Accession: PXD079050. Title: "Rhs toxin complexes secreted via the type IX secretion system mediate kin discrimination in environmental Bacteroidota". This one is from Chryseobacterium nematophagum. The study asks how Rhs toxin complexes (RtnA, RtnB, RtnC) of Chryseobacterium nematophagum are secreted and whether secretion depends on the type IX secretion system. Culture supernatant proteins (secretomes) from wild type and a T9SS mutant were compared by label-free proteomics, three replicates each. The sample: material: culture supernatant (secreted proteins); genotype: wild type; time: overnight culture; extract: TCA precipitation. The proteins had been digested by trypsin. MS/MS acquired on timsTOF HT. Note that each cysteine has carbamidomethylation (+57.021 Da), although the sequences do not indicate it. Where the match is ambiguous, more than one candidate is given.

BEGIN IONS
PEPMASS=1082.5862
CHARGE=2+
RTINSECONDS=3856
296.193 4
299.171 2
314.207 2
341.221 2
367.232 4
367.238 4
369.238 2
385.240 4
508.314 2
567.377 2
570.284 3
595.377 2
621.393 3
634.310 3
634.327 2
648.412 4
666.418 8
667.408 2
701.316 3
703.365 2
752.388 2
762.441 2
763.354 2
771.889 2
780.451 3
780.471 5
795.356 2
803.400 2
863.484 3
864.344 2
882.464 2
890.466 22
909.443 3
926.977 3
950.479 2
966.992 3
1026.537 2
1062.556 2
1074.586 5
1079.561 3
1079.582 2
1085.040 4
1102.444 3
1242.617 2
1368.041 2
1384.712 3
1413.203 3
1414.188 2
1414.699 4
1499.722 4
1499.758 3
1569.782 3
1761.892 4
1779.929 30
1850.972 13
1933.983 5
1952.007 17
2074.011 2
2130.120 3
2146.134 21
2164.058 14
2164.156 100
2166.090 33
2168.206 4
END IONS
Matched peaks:
y(4)	508.314
y(5) +L	621.393
y(9)	1079.582
y(12) +GTF	1384.712
y(14) +AN	1569.782
y(16) +PL	1779.929
y(16)(2+)	890.466
y(17) +A	1850.972
y(18) +T	1952.007
b(3) +LVT	314.207
b(4) +A	385.240
b(6) +PL	595.377
b(7) +A	666.418
b(8) +N	780.471
y(9)-NH3	1062.556
y(16)-H2O	1761.892
y(18)-H2O	1933.983
b(3)-H2O	296.193
b(4)-H2O	367.232
b(7)-H2O	648.412
b(8)-H2O	762.441
prec	2164.156
LAN internal	299.171
Peptide call: LVTAPLANGTFNTQDLTLFK (90%)
Formula: C99H158N24O30
Calculated monoisotopic mass: 2163.1576 Da
Precursor error: +0.1 ppm
Bonds covered: 9 of 19
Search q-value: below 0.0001
Neutral mass: 2163.158 Da